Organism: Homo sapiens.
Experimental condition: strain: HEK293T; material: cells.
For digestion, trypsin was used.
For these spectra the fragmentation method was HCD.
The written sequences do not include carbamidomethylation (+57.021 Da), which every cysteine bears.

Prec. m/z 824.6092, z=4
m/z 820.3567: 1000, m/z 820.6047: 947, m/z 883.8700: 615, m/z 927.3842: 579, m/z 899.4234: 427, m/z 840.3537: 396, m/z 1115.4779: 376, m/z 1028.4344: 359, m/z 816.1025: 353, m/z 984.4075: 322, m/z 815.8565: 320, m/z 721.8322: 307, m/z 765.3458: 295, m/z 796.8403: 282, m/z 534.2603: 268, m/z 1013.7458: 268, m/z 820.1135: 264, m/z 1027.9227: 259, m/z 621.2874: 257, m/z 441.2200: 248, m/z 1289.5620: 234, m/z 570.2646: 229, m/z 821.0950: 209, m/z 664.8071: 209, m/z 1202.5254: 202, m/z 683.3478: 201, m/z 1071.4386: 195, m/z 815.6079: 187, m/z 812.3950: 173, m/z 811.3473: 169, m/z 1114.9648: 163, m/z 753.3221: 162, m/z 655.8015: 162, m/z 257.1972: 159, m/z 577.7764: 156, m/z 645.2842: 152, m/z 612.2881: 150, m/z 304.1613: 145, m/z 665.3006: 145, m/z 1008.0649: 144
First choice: KKPTHSEGSDSSSNSSSSSESSSESELEHER
Probability correct: 99%
Runners-up: nothing close
Modifications: none | Calculated mass: 3294.3992 Da | Mass error: +2.6 ppm | Bonds covered: 18 of 30 | Source protein: NK-tumor recognition protein (NKTR, P30414) | Location: 190-220 | Observed mass: 3294.408 Da | Residues the ladder does not order: P3-D10, S19-E20, S22-E24, E30-R31
Identified fragments: 257.1972 b2, 304.1613 y2, 441.2200 y3, 534.2603 b10++, 570.2646 y4, 577.7764 b11++, 612.2881 b12-H2O++, 621.2874 b12++, 645.2842 y11++, 655.8015 b13-H2O++, 664.8071 b13++, 683.3478 y5, 721.8322 b14++, 753.3221 y13++, 765.3458 b15++, 796.8403 y14++, 812.3950 y6, 820.3567 parent-NH3++++, 820.6047 parent-NH3++++ isotope, 840.3537 y15++, 883.8700 y16++, 899.4234 y7, 927.3842 y17++, 984.4075 y18++, 1013.7458 y29+++, 1027.9227 y19++, 1071.4386 y20++, 1114.9648 y21++, 1202.5254 y10, 1289.5620 y11